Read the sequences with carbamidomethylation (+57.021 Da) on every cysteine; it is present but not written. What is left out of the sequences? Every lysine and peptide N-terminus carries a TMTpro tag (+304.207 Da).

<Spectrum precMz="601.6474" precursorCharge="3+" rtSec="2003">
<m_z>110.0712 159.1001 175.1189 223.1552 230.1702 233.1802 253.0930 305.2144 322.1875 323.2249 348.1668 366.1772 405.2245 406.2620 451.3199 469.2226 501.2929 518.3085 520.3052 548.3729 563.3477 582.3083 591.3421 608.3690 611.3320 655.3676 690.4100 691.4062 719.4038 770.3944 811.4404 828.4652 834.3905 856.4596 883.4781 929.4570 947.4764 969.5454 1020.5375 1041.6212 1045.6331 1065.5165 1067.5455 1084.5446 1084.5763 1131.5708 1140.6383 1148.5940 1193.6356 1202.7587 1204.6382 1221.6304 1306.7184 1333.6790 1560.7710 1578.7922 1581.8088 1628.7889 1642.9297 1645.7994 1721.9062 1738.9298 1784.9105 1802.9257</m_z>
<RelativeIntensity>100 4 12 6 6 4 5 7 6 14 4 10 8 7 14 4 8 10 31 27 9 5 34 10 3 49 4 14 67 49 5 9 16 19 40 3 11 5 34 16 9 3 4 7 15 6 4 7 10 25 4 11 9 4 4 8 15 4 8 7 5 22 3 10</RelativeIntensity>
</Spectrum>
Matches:
- TNAQHLDHIM[+15.9949]FR, 0.99
Modifications: oxidation on M10 | Formula: C72[13C]7H124N22[15N]2O22S | Calculated monoisotopic mass: 1801.9218 Da | Cleavages seen: 11 of 11 | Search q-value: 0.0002 | Source protein: Phosphoacetylglucosamine mutase (Pgm3, A6I1U8) | Taxon: Rattus norvegicus | Precursor neutral mass: 1801.920 Da
Assignments: 110.0712 is imm. H, 175.1189 is y1, 253.0930 is internal-DH, 305.2144 is whole tag, 322.1875 is y2, 366.1772 is internal-HLD, 405.2245 is y3-CH4SO, 406.2620 is b1, 469.2226 is y3, 518.3085 is y4-CH4SO, 520.3052 is b2, 563.3477 is a3, 582.3083 is y4, 591.3421 is b3, 655.3676 is y5-CH4SO, 691.4062 is a4, 719.4038 is b4, 770.3944 is y6-CH4SO, 828.4652 is a5, 834.3905 is y6, 856.4596 is b5, 883.4781 is y7-CH4SO, 947.4764 is y7, 969.5454 is b6, 1020.5375 is y8-CH4SO, 1067.5455 is b7-NH3, 1084.5446 is y8, 1084.5763 is b7, 1148.5940 is y9-CH4SO, 1193.6356 is a8, 1221.6304 is b8, 1333.6790 is y11-CH4SO, 1802.9257 is precursor

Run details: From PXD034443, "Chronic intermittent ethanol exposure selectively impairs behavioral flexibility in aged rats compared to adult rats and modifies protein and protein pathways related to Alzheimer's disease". Sample source (organism): Rattus norvegicus. Sample conditions: material: hippocampus; time: aged (70 weeks old at start); tmt mix: ethanol gavage and water gavage rats; fraction: 23. Proteolysis: trypsin. The instrument in this experiment was Q Exactive HF.